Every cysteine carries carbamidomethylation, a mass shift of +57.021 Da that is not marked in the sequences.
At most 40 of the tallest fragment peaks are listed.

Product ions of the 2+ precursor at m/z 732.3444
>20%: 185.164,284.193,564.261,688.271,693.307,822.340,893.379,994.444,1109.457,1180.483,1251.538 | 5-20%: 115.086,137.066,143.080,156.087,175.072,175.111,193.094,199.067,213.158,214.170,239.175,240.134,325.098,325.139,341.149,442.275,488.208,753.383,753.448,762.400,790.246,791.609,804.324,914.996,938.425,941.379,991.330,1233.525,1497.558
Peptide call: LVAADTAEEQSDSK
Confidence: 0.99
Chemical formula: C59H98N16O27
Theoretical neutral mass: 1462.6787 Da
Cleavages seen: 8 of 13
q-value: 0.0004
Source protein: Golgin candidate 1 (LOC101510990, A0A1S2Z0Y6)
Measured neutral mass: 1462.674 Da
Residues whose order the peaks leave open: L1-V2, Q10-K14
Peak annotations: 564.261 = y5, 693.307 = y6, 822.340 = y7, 893.379 = y8, 994.444 = y9, 1109.457 = y10, 1180.483 = y11, 1251.538 = y12, 213.158 = b2, 284.193 = b3, 804.324 = y7-H2O, 1233.525 = y12-H2O, 753.383 = b8-H2O, 185.164 = a2, 115.086 = internal AA-CO, 143.080 = internal AA

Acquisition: Organism(s): Cicer arietinum. Enzyme used for proteolysis: trypsin. Source instrument: TripleTOF 6600.